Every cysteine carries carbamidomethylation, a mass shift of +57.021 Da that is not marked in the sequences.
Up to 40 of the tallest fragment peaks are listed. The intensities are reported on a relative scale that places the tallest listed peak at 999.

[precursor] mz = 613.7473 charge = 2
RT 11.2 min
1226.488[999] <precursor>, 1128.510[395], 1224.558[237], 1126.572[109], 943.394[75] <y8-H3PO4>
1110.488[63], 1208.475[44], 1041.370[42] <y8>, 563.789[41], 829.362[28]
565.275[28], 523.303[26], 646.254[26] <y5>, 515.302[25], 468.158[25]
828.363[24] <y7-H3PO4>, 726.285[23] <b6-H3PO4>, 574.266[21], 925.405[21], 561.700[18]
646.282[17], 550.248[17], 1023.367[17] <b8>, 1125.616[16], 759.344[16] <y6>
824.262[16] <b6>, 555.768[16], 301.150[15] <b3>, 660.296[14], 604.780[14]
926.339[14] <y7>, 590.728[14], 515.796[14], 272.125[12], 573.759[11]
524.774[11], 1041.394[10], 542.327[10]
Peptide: GKDS(ph)LY(ph)AQGK
Confidence: 90%
Mods: phosphorylation on S4 and phosphorylation on Y6
Chemical formula: C46H77N13O22P2
Monoisotopic mass: 1225.4781 Da
Precursor error: +1.6 ppm
Share of listed intensity explained: 50%
Cleavages seen: 6 of 9
Protein match: Large ribosomal subunit protein eL42 (RPL36A, P83881)
Location: 29-38
Observed mass: 1225.480 Da

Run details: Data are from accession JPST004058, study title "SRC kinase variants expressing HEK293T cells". This sample is of Homo sapiens origin. Sample conditions: strain: HEK293T; material: cell lysate; extract: TiO2 phosphopeptide enrichment. The digesting enzyme was trypsin.